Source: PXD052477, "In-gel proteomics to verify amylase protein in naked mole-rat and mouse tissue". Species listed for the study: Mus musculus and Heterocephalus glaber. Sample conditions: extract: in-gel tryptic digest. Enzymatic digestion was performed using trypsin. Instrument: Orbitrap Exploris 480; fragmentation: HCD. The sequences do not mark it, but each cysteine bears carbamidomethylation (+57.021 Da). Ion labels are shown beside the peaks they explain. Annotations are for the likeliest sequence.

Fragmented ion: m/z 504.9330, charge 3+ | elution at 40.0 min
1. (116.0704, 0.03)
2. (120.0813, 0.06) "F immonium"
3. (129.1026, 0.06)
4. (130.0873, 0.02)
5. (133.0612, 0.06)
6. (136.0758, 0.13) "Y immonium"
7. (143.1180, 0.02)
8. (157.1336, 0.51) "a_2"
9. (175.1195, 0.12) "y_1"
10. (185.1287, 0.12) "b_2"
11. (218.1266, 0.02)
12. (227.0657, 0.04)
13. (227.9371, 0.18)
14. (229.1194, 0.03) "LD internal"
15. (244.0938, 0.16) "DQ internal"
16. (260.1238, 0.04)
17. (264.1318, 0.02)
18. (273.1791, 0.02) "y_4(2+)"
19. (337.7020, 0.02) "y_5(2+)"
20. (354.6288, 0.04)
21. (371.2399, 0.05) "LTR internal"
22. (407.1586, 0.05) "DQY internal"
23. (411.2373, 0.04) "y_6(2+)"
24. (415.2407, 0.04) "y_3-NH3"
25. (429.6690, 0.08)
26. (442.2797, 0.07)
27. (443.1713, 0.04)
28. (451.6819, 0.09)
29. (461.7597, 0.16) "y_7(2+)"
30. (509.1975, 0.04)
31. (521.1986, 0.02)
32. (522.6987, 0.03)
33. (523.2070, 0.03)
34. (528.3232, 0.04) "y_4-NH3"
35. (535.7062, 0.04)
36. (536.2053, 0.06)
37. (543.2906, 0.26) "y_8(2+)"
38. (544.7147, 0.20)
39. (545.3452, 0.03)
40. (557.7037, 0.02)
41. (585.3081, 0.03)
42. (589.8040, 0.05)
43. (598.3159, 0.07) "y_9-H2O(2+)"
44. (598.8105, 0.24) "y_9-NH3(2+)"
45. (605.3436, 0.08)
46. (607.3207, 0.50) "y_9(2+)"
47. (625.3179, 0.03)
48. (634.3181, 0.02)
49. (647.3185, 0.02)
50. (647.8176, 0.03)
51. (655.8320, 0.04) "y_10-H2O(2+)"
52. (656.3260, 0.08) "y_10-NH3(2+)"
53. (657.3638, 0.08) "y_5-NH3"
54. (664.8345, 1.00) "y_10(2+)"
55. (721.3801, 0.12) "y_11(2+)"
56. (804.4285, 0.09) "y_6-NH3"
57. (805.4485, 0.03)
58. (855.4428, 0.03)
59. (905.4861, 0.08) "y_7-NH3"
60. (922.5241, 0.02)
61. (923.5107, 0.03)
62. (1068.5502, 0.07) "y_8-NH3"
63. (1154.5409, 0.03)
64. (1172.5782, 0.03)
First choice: ALDQYTFELTRR - 99%
Modifications: none; Mass error: +2.6 ppm; Bond coverage: 9 of 11; Measured neutral mass: 1511.777 Da; Stretches of unproven order: L9-R11